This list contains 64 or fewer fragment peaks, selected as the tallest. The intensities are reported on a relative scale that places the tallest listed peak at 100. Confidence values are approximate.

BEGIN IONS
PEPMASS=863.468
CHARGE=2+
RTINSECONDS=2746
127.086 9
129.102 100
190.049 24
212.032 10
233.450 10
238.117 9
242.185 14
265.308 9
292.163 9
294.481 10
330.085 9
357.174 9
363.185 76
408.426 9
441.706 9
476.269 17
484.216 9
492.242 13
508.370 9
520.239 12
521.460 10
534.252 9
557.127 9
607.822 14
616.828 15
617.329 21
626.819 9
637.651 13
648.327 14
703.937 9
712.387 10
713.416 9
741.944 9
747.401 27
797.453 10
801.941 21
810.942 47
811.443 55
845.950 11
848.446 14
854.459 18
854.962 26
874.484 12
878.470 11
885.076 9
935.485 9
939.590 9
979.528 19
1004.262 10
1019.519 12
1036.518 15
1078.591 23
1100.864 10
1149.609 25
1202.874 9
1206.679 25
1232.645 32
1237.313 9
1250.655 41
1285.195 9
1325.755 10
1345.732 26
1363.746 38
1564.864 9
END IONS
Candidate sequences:
1. GPTTYKVTSTLTIKES (confidence 99%)
Molecular formula: C76H128N18O27
Calculated mass: 1724.9196 Da
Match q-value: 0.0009
Measured neutral mass: 1724.921 Da
Order not fixed by the main ion series: G1-T4, K14-E15
Assignments:
363.185	y3
476.269	y4
878.470	y8
979.528	y9
1078.591	y10
1206.679	y11
357.174	b4
520.239	b5
648.327	b6
747.401	b7
848.446	b8
935.485	b9
1036.518	b10
1149.609	b11
1250.655	b12
1363.746	b13
810.942	b15++
238.117	b3-H2O
1232.645	b12-H2O
616.828	b12-H2O++
1345.732	b13-H2O
801.941	b15-H2O++
127.086	a2
492.242	a5
854.459	prec-H2O++
242.185	internal IK
292.163	internal YK
617.329	b12-H2O++ isotope
811.443	b15++ isotope
854.962	prec-H2O++ isotope

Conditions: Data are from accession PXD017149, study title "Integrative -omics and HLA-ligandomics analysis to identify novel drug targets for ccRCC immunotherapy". This sample is of Homo sapiens origin. HLA class I (W6/32) and class II (Tü39, L243) peptide complexes immunoaffinity purified from tissue; peptides analysed by reversed-phase nanoLC-MS/MS on LTQ Orbitrap, five technical replicates per sample; Proteome Discoverer search, unspecific cleavage, 5% FDR. Conditions of this sample: material: tumor tissue; clinical group: clear cell renal cell carcinoma; extract: HLA class II peptides (Tü39 and L243 immunoprecipitation). The workflow contained no protease digestion step. The spectra come from LTQ Orbitrap, and fragmentation was by HCD.